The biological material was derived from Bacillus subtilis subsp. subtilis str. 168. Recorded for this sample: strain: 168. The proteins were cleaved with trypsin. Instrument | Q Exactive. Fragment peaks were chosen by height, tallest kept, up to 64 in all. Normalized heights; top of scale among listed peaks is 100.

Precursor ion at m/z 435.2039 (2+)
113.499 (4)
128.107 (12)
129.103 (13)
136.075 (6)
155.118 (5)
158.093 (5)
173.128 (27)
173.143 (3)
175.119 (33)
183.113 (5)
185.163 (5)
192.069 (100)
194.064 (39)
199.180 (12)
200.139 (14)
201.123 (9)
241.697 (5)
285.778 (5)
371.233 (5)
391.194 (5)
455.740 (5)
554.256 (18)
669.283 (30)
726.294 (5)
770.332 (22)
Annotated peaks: y1 +R (175.119), y3 +TD (391.194), y4 +Y (554.256), y5 +D (669.283), y6 +T (770.332), b2 +VT (201.123), y1-NH3 (158.093), b2-H2O (183.113), a2 (173.128), Imm-Y (136.075)
Putative peptide: VTDYTDR (confidence 0.99)
Chemical formula: C36H56N10O15
Monoisotopic mass: 868.3927 Da
Precursor error: +0.7 ppm
Matched intensity: 41%
Bonds covered: 5 of 6
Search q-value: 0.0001
Protein's organism: Bacillus subtilis
Observed mass: 868.393 Da